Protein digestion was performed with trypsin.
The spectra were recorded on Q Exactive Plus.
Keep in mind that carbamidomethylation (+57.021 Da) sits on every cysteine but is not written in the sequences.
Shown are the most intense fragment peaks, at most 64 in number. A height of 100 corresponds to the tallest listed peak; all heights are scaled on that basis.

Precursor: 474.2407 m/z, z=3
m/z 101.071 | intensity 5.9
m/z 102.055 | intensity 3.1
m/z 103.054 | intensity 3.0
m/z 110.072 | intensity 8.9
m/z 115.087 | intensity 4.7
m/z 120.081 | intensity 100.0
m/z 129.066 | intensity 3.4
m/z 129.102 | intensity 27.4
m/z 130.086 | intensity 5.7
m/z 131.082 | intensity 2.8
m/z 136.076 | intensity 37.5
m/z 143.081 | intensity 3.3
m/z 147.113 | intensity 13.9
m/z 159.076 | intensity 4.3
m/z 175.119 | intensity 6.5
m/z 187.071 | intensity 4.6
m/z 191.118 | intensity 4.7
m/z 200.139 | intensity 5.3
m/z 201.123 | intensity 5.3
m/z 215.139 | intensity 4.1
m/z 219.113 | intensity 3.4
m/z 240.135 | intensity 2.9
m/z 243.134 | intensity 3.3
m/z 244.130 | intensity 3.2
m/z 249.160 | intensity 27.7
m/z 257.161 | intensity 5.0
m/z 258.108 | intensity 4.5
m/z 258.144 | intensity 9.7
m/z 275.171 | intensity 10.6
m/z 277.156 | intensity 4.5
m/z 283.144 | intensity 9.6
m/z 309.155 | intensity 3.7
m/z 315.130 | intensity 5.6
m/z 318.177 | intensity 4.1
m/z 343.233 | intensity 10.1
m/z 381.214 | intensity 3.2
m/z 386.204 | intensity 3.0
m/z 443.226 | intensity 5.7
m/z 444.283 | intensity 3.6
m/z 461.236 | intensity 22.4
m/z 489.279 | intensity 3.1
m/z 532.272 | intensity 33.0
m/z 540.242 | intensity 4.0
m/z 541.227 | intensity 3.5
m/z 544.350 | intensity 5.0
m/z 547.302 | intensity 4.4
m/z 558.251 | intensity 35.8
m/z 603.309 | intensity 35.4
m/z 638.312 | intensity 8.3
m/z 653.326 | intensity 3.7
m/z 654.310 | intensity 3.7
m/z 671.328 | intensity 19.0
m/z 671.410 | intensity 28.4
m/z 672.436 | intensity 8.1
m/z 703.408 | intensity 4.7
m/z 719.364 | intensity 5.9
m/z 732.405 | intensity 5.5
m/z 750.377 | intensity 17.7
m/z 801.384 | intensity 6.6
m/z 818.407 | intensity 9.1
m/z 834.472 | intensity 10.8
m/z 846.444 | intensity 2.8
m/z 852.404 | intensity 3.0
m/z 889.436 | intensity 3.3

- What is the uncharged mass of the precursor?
  1419.700 Da, where the mass equals 3 times (m/z − 1.00728).

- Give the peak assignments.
  147.11: y1 +K | 275.17: y2 +Q | 461.24: y4 +GE | 532.27: y5 +A | 603.31: y6 +A | 750.38: y7 +F | 244.13: b2 +KD | 443.23: b4 +AQ | 558.25: b5 +D | 818.41: b7 +LF | 889.44: b8 +A | 129.10: y1-H2O | 130.09: y1-NH3 | 257.16: y2-H2O | 258.14: y2-NH3 | 386.20: y3-H2O | 540.24: b5-H2O | 541.23: b5-NH3 | 653.33: b6-H2O | 654.31: b6-NH3 | 801.38: b7-NH3 | 115.09: int(AA-CO) | 129.07: int(AG) | 143.08: int(AA) | 159.08: int(DA-CO) | 187.07: int(DA) | 191.12: int(FA-CO) | 219.11: int(FA) | 258.11: int(EQ) | 315.13: int(DAQ) | 101.07: immonium Q | 102.06: immonium E | 120.08: immonium F

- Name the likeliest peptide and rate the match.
  KDAQDLFAAGEQK
Match confidence: 99%
Lower-ranked matches: none close
Probable second peptide in the scan: LYGAVTPVK, 2+, precursor 474.28. Ions: 277.16: b2 | 343.23: y3 | 444.28: y4 | 671.41: y7 | 834.47: y8